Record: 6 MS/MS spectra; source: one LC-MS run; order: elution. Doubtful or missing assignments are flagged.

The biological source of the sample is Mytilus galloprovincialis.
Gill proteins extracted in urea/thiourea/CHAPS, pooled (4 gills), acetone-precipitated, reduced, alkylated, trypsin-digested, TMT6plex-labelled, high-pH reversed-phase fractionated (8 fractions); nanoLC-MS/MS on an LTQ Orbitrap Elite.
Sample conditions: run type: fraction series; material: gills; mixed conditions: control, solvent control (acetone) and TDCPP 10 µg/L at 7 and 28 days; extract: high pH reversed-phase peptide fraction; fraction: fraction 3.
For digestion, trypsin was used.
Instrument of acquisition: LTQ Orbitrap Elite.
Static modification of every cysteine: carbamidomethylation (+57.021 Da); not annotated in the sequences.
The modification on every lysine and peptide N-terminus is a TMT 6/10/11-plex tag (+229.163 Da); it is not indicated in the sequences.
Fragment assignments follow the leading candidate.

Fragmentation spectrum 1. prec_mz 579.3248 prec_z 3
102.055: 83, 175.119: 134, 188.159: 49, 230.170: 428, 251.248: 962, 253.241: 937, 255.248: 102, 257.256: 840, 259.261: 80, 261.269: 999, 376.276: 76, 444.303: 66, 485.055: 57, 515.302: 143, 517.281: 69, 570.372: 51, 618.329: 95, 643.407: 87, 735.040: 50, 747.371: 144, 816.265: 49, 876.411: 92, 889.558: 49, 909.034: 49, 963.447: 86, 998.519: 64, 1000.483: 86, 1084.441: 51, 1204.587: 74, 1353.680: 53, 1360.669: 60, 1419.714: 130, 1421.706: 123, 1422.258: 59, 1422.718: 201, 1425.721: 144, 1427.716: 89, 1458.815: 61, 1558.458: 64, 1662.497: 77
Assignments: 175.119 (y1 +R), 517.281 (b3 +GTE), 618.329 (b4 +T), 747.371 (b5 +E), 876.411 (b6 +E), 963.447 (b7 +S), 1204.587 (b9 +LQ), 643.407 (y3-NH3), 102.055 (imm(E)), 230.170 (whole tag)
Sequence: GTETEESLQKR
Chance of being right: 90%
Runners-up: n/a
Mods: only the fixed ones | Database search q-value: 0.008

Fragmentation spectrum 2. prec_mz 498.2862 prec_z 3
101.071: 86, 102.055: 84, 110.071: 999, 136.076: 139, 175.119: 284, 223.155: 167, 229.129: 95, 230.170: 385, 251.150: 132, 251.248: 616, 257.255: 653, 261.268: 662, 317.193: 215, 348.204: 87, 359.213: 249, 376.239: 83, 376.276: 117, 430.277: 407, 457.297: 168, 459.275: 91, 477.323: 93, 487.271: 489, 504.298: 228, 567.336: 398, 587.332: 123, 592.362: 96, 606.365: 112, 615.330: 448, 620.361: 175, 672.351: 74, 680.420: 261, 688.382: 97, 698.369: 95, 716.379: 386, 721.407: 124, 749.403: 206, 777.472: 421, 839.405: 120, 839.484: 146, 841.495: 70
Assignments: 175.119 (y1 +R), 317.193 (y3 +AA), 430.277 (y4 +I), 567.336 (y5 +H), 680.420 (y6 +L), 777.472 (y7 +P), 359.213 (b1 +E), 487.271 (b2 +Q), 615.330 (b3 +Q), 716.379 (b4 +T), 229.129 (y2-NH3), 698.369 (b4-H2O), 459.275 (a2), 587.332 (a3), 688.382 (a4), 223.155 (int. LH-CO), 251.150 (int. LH), 348.204 (int. PLH), 101.071 (imm(Q)), 102.055 (imm(E)), 110.071 (imm(H)), 230.170 (whole tag)
Sequence: EQQTPLHIAAR
Chance of being right: 99%
Runners-up: n/a
Mods: only the fixed ones | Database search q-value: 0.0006

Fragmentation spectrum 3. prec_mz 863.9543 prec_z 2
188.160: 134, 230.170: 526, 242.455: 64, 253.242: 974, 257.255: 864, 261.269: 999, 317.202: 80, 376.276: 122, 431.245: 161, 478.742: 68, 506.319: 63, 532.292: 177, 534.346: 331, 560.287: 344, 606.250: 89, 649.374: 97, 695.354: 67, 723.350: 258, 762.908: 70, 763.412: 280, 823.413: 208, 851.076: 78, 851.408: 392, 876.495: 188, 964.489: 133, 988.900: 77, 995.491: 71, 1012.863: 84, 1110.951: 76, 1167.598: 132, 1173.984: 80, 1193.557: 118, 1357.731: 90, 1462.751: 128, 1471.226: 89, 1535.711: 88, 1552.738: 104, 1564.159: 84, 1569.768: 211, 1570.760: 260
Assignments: 376.276 (y1 +K), 534.346 (y3 +SA), 649.374 (y4 +D), 763.412 (y5 +N), 876.495 (y6 +L), 317.202 (b1 +S), 431.245 (b2 +N), 560.287 (b3 +E), 723.350 (b4 +Y), 851.408 (b5 +Q), 964.489 (b6 +L), 1193.557 (b8 +ND), 532.292 (a3), 695.354 (a4), 823.413 (a5), 230.170 (whole tag)
Sequence: SNEYQLNDSAK
Chance of being right: 99%
Runners-up: n/a
Mods: only the fixed ones | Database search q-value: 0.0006

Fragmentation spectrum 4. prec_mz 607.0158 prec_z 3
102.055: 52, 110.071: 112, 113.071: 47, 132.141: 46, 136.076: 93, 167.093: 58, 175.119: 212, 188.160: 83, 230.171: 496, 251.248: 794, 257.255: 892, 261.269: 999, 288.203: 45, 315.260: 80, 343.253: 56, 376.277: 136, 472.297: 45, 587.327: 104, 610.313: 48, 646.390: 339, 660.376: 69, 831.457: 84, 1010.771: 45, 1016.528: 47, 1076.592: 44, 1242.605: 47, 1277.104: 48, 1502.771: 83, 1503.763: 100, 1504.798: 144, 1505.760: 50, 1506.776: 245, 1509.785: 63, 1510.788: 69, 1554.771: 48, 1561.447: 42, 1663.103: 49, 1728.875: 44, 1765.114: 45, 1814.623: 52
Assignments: 175.119 (y1 +R), 288.203 (y2 +I), 646.390 (y6), 343.253 (b1 +I), 472.297 (b2 +E), 587.327 (b3 +D), 315.260 (a1), 102.055 (imm(E)), 230.171 (whole tag)
Sequence: IEDNKDGTVTIR
Chance of being right: 90%
Runners-up: n/a
Mods: only the fixed ones | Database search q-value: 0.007

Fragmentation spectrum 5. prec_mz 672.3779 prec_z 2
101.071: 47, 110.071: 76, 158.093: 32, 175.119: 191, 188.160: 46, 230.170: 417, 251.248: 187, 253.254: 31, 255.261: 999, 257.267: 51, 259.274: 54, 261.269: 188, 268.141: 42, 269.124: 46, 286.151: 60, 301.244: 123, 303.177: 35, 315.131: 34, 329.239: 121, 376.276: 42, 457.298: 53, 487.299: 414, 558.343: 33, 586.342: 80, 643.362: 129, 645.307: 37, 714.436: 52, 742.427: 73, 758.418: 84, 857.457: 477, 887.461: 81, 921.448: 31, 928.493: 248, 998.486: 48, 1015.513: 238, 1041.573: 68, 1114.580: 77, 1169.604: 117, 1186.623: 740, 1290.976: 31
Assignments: 175.119 (y1 +R), 758.418 (y6), 887.461 (y7 +E), 1015.513 (y8 +Q), 329.239 (b1 +V), 457.298 (b2 +Q), 586.342 (b3 +E), 158.093 (y1-NH3), 998.486 (y8-NH3), 301.244 (a1), 558.343 (a3), 101.071 (imm(Q)), 230.170 (whole tag)
Sequence: VQELQNDIR
Chance of being right: 60%
Runners-up: n/a

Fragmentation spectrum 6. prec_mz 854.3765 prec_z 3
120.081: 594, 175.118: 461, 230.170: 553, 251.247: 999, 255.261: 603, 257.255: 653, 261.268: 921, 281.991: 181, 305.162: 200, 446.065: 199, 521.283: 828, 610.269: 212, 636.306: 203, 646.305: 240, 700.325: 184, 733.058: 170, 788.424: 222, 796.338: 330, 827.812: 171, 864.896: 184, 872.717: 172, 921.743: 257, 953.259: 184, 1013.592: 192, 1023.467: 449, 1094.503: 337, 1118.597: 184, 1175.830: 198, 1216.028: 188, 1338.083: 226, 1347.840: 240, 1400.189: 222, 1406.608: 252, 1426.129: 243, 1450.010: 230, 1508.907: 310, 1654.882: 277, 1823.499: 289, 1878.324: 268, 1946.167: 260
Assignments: 175.118 (y1 +R), 521.283 (y4 +AQF), 636.306 (y5 +D), 796.338 (y6 +C), 1023.467 (y8 +NI), 1094.503 (y9 +A), 646.305 (b3 +WDD), 305.162 (y2-NH3), 120.081 (imm(F)), 230.170 (whole tag)
Sequence: WDDNERDCFANICDAQFR
Chance of being right: 90%
Runners-up: n/a
Mods: only the fixed ones | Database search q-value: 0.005